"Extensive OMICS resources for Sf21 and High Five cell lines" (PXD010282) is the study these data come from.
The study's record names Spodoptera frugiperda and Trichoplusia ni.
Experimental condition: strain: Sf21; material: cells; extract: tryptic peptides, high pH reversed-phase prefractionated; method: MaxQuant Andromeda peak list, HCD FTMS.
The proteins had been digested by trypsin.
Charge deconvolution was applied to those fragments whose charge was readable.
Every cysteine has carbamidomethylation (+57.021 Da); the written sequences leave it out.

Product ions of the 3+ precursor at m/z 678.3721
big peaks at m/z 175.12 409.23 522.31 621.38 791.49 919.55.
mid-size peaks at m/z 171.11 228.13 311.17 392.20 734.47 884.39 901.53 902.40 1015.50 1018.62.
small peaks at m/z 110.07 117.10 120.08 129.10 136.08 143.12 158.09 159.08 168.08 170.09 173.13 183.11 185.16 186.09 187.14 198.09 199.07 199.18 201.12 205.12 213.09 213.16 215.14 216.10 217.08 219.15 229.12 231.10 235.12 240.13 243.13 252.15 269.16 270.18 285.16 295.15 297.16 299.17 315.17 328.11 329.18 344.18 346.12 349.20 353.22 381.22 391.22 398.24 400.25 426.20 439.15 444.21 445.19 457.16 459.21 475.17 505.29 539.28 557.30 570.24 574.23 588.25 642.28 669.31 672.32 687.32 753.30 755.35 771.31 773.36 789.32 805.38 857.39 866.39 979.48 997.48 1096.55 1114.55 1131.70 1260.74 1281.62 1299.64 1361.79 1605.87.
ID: IGGTVEDTELVQGLVIPHR [99%]
Calculated mass: 2032.0953 Da
Backbone bonds with an ion: 16 of 18
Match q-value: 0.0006
Observed mass: 2032.094 Da
Peak identities:
y3 409.23
y7 791.49
y8 919.55
y5 621.38
y4 522.31
y1 175.12
y9 1018.62
y3-NH3 392.20
b9-H2O 884.39
y6 734.47
b2 171.11
b4-H2O 311.17
b9 902.40
b10 1015.50
b3 228.13
int LV-CO 185.16
int PH 235.12
b10-H2O 997.48
y10 1131.70
int QG 186.09
int EDT 346.12
int EDT-H2O 328.11
a2 143.12
int GGTV 315.17
y3²⁺ 205.12
int LV 213.16
int GGT 216.10
b8-H2O 755.35
int GLV 270.18
int GGT-H2O 198.09
b13 1299.64
y1-NH3 158.09
int DTEL 459.21
int TE 231.10
int TV-CO 173.13
int QGL 299.17
y11 1260.74
int TEL 344.18
int TV 201.12
y2-NH3 295.15
b4 329.18
b7 672.32
int VQG 285.16
int EDTE 475.17
int VE 229.12
int EL-CO 215.14
immonium H 110.07
b11 1114.55
b6-H2O 539.28
int LVQG 398.24
b11-H2O 1096.55
y3-H2O 391.22
y12 1361.79
int GT 159.08
b6 557.30
int DT 217.08
int TV-H2O 183.11
int TE-H2O 213.09
y14 1605.87
int DT-H2O 199.07
int EL 243.13
b13-H2O 1281.62
int TVED 445.19
b8 773.36
y4-NH3 505.29